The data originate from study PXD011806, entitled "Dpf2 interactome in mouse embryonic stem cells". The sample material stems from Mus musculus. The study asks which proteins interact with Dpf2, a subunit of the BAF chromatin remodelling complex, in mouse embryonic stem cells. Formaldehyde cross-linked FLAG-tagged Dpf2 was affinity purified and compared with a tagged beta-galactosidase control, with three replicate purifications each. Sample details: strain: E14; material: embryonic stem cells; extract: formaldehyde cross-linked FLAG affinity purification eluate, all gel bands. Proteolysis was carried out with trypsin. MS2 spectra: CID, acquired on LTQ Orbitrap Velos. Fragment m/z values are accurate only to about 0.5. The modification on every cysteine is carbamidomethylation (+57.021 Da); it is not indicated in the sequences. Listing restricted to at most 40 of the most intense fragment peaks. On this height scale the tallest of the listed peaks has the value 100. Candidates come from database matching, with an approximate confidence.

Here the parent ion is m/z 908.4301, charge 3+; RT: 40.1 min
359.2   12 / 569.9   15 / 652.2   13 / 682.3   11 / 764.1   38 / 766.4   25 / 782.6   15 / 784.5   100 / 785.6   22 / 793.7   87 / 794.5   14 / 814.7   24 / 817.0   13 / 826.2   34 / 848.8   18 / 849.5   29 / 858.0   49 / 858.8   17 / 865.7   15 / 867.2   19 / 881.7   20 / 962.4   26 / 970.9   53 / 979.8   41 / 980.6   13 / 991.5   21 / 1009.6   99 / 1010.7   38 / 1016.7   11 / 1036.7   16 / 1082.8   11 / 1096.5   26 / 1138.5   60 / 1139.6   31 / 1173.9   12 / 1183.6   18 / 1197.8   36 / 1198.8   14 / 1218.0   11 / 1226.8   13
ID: GYM[Oxidation]QRNPQM[Oxidation]PQYTSPQPGSALSPR
Conf.: probable, 90%
Formula: C115H179N35O38S2
Mass error: +3.4 ppm
Matched intensity: 71%
Source protein: AT-rich interactive domain-containing protein 1A (Arid1a, A2BH40)
Position in protein: 752-775
Protein's organism: Mus musculus
Measured neutral mass: 2722.268 Da
Residues the ladder does not order: G1-R5, P7-Q8, P10-Q11, P15-Q16, P17-L21, P23-R24
Peaks accounted for:
mz,ion
784.5,y(8)
1009.6,y(10)
793.7,y(15)(2+)
1138.5,b(9)
858.0,b(14)(2+)
979.8,y(18)(2+)
1010.7,y(10) iso1
764.1,b(12)(2+)
1197.8,y(12)
1139.6,b(9) iso1
1096.5,y(11)
766.4,b(6)
814.7,b(13)(2+)
785.6,y(8) iso1
991.5,b(8)
867.2,y(16)(2+)
1036.7,y(19)(2+)
569.9,b(9)(2+)
1198.8,y(12) iso1
1226.8,b(22)(2+)
652.2,b(5)
359.2,y(3)
682.3,b(11)(2+)